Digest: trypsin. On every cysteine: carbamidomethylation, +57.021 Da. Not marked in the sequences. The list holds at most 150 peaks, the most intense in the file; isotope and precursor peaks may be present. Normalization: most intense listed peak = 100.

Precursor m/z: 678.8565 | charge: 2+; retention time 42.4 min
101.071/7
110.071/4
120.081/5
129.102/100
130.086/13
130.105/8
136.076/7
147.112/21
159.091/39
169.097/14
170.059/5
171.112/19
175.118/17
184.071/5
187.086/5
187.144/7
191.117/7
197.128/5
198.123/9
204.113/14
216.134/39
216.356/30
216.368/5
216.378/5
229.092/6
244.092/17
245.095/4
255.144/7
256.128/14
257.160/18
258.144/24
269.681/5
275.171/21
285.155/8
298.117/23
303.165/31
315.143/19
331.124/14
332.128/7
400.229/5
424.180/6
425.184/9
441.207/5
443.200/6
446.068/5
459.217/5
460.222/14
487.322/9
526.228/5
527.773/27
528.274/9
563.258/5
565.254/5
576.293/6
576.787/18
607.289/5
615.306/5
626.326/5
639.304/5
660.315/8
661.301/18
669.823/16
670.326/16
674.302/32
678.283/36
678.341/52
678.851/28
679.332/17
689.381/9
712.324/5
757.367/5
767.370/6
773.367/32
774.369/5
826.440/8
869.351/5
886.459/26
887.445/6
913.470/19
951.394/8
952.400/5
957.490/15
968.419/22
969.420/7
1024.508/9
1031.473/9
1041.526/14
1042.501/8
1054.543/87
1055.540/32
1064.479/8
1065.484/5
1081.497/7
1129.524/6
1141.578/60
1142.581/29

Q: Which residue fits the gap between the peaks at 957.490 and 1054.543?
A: The observed gap, 97.053, agrees with the residue mass of proline (P), 97.053.

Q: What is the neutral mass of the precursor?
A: A neutral mass of 1355.698 Da follows from (m/z − 1.00728) × 2.

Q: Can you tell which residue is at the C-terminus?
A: R, arginine.

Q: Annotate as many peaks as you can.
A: 101.071 Q immonium, 175.118 y1, 198.123 b2-H2O, 216.134 b2, 256.128 internal SPA, 275.171 a3, 285.155 b3-H2O, 303.165 b3, 400.229 y3, 527.773 b10++, 528.274 b10++ 13C, 626.326 y11-H2O++, 674.302 y5, 678.851 precursor++, 773.367 y6, 774.369 y6 13C, 886.459 y7, 957.490 b9, 1054.543 b10, 1055.540 b10 13C, 1141.578 y10, 1142.581 y10 13C

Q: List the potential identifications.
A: SKSPALVNCPQR (99%)

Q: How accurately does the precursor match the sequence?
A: The error is +0.4 ppm, given a calculated m/z of 678.8563.